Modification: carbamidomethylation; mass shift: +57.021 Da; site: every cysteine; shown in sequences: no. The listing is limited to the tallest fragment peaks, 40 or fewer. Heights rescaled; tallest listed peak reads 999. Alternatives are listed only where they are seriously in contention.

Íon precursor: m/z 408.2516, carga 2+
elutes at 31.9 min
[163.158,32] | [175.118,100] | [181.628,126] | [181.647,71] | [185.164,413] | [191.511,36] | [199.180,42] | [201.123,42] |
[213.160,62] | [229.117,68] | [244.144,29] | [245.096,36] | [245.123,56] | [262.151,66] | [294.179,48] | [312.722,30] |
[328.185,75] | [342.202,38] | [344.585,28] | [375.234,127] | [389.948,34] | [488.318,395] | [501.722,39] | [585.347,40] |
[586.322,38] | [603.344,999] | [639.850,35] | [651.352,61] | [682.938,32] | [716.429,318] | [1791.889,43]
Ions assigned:
y1 175.118
a2 185.164
internal IS 201.123
b2 213.160
internal LD 229.117
y2-H2O 244.144
y2-NH3 245.123
y2 262.151
b3 328.185
internal LDL 342.202
y3 375.234
y4 488.318
y5-NH3 586.322
y5 603.344
y6 716.429
Top candidate: VLDLISR
Probability correct: 99%
Alternatives: none
Mass error: -3.2 ppm
Intensity explained: 79%
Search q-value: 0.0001
Protein's organism: Saccharomyces cerevisiae
Order taken from the database: none

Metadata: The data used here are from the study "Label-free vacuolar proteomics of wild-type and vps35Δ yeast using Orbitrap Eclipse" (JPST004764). The origin of the sample is Saccharomyces cerevisiae. Sample details: strain: BY4741; material: isolated vacuoles; genotype: vps35 deletion; time: stationary phase. Proteolysis was carried out with trypsin. The measurements used Orbitrap Eclipse as the mass spectrometer and HCD for fragmentation.